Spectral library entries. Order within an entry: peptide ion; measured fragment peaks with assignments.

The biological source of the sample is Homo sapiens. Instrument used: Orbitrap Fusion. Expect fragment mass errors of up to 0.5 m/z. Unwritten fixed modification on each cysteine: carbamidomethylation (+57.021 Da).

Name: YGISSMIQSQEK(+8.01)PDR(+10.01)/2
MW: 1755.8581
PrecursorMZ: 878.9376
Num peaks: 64
185.09 66 y(1)
201.11 12
215.11 21
221.11 28 b(2)
258.06 16
288.08 12
306.15 11 a(3)
326.10 12
327.12 11
334.11 14 b(3)
372.18 11
378.14 16
379.19 12
397.20 87 y(3)
398.18 15 y(3) 13C
403.19 12 b(4)-H2O
421.19 14 b(4)
473.23 16
491.19 12
533.26 45 y(4)
534.26 13 y(4) 13C
560.06 11
563.23 16
571.31 22
603.25 14
604.29 12
621.26 14 b(6)-H2O
639.26 12 b(6)
642.29 14
662.39 18 y(5)
668.88 18 y(11)^2
712.45 38 y(12)^2
747.37 13
768.98 18 y(13)^2
790.38 19 y(6)
797.17 12
798.00 14
860.45 13
861.54 12
862.36 12
870.56 21
987.45 17 y(8)-H2O
988.41 29 y(8)-NH3
989.38 13 y(8)-NH3 13C
1005.45 100 y(8)
1006.45 48 y(8) 13C
1007.38 15
1118.50 79 y(9)
1119.53 51 y(9) 13C
1120.53 13
1169.56 15
1170.53 17
1171.49 12
1249.55 46 y(10)
1250.55 25 y(10) 13C
1251.55 11
1336.57 41 y(11)
1337.56 29 y(11) 13C
1338.57 16
1423.63 58 y(12)
1424.59 51 y(12) 13C
1425.55 19
1465.66 22
1466.62 21
How sure: 0.99